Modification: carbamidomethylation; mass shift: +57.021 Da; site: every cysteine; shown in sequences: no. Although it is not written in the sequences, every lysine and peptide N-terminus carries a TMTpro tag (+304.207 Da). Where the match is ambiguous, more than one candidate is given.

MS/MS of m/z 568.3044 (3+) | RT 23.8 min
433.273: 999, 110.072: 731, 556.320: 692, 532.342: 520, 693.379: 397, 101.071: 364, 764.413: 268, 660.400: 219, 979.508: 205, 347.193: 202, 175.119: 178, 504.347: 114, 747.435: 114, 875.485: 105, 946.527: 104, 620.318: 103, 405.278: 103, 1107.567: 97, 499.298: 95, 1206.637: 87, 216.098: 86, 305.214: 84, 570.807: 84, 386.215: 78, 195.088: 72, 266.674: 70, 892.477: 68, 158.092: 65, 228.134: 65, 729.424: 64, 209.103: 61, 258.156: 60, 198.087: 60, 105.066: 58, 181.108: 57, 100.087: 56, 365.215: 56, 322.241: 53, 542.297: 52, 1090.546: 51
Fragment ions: 175.119 [y1], 620.318 [y5], 433.273 [b1], 532.342 [b2], 660.400 [b3], 747.435 [b4], 875.485 [b5], 946.527 [b6], 542.297 [b7^2], 570.807 [b8^2], 158.092 [y1-17], 258.156 [y2-64], 386.215 [y3-64], 499.298 [y4-64], 556.320 [y5-64], 693.379 [y6-64], 764.413 [y7-64], 892.477 [y8-64], 979.508 [y9-64], 1107.567 [y10-64], 1206.637 [y11-64], 729.424 [b4-18], 405.278 [a1], 504.347 [a2], 181.108 [int AH-28], 195.088 [int HG], 198.087 [int QS-18], 209.103 [int AH], 216.098 [int QS], 228.134 [int VQ], 101.071 [imm. Q], 110.072 [imm. H], 305.214 [cleaved tag]
Assignment: QVQSQAHGLQM(ox)R
Certainty: 99%
Close rivals: none in contention
From protein: Structural maintenance of chromosomes protein 1A (SMC1A, Q14683)
Location: 700-711
Taxon: Homo sapiens

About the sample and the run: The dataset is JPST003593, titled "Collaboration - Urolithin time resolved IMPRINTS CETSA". Sample origin: Homo sapiens. Time-resolved IMPRINTS-CETSA was used to profile changes in protein thermal stability and abundance in HEK293 cells treated with urolithin. Cells from three biological replicates treated with DMSO or urolithin for 30 min, 2 h, 6 h and 12 h were heated and multiplexed with TMT16 labels, and each multiplex was fractionated before LC-MS. The sample: strain: HEK293; material: cells; fraction: 8. Enzyme used for proteolysis: trypsin. The instrument in this experiment was Q Exactive; ions were fragmented by HCD.